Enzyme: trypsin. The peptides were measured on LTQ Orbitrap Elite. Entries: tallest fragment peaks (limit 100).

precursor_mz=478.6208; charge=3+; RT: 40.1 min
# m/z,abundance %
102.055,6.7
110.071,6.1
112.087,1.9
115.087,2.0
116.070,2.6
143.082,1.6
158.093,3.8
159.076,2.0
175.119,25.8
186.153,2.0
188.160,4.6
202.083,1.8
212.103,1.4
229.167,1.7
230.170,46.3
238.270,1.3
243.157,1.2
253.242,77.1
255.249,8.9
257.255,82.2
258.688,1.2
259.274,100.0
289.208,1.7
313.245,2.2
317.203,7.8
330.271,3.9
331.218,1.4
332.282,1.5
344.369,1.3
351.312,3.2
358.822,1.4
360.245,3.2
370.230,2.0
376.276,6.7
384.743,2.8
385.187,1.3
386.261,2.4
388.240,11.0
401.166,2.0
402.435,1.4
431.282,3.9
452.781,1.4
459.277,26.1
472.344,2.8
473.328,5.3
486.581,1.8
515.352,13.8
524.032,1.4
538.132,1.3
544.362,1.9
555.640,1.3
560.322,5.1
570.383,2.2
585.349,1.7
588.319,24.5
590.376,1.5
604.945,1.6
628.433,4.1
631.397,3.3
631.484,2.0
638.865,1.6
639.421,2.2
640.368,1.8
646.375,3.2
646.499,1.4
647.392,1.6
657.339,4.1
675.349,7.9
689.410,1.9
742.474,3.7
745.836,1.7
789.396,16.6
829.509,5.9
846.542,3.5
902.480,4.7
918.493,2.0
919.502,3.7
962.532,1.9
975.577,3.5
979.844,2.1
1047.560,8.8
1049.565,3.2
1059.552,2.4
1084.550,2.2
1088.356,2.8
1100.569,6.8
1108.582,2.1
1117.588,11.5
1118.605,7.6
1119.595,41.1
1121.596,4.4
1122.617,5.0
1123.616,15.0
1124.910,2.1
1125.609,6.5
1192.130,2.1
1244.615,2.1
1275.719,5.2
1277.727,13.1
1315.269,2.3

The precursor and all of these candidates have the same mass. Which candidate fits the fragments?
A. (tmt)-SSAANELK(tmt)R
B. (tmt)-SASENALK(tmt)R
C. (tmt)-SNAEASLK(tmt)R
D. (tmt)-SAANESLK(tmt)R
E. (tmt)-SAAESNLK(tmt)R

Result: E, (tmt)-SAAESNLK(tmt)R. Matched b and y ions stand at 4 for A, 5 for B, 4 for C, 7 for D and 10 for E.

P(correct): 0.99
Peak labels: Imm-E = 102.055; Imm-R-17 = 112.087; y1-17 = 158.093; y1 = 175.119; tag ion = 230.170; a1 = 289.208; b1 = 317.203; a2 = 360.245; b2-18 = 370.230; b2 = 388.240; a3 = 431.282; b3 = 459.277; y2-17 = 515.352; a4 = 560.322; b4 = 588.319; y3-17 = 628.433; b5-18 = 657.339; b5 = 675.349; y4-17 = 742.474; b6 = 789.396; y5-17 = 829.509; y5 = 846.542; b7 = 902.480; y6 = 975.577